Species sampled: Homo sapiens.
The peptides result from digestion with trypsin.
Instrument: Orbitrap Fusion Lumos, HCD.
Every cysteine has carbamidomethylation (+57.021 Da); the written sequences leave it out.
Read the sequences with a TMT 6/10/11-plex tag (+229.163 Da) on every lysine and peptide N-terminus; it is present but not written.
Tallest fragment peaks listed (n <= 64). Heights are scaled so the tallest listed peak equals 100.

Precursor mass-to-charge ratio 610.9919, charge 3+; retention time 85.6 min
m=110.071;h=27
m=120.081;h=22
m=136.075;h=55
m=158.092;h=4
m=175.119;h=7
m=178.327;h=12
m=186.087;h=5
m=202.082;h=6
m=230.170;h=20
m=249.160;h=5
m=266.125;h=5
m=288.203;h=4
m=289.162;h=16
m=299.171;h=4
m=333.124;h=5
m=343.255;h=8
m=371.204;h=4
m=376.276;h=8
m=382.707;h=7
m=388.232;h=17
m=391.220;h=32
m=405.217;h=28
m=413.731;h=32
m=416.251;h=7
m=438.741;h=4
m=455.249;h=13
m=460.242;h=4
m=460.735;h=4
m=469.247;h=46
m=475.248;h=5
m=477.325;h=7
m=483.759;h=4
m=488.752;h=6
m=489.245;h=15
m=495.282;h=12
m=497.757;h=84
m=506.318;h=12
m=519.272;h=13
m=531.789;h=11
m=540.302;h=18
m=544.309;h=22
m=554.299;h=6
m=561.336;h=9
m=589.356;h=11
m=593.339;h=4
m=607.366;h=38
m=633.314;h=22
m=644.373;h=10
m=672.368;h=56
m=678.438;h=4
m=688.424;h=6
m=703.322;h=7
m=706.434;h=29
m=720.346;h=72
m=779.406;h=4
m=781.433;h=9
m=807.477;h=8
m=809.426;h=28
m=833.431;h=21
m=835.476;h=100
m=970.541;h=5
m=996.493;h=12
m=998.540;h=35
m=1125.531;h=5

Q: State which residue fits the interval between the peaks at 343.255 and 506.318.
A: Peak-to-peak difference 163.063; matches tyrosine (Y), residue mass 163.063.

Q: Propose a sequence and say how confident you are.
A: LYTVEYLSNMVGGR - 0.99

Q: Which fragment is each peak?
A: 175.119 [y1] | 289.162 [y3] | 388.232 [y4] | 519.272 [y5] | 633.314 [y6] | 720.346 [y7] | 833.431 [y8] | 996.493 [y9] | 1125.531 [y10] | 343.255 [b1] | 506.318 [b2] | 607.366 [b3] | 706.434 [b4] | 835.476 [b5] | 998.540 [b6] | 158.092 [y1-NH3] | 371.204 [y4-NH3] | 703.322 [y7-NH3] | 589.356 [b3-H2O] | 688.424 [b4-H2O] | 678.438 [a4] | 807.477 [a5] | 970.541 [a6] | 202.082 [int SN] | 333.124 [int SNM] | 136.075 [immonium Y] | 230.170 [whole tag]

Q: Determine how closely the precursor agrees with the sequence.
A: Calculated m/z 610.9922 implies an error of -0.5 ppm.

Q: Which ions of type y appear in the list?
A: y1, y3, y4, y5, y6, y7, y8, y9 and y10.

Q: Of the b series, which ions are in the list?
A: b1, b2, b3, b4, b5 and b6.

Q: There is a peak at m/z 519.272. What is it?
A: mz=519.272; ion=y5; description=the last 5 residues (MVGGR), charge 1+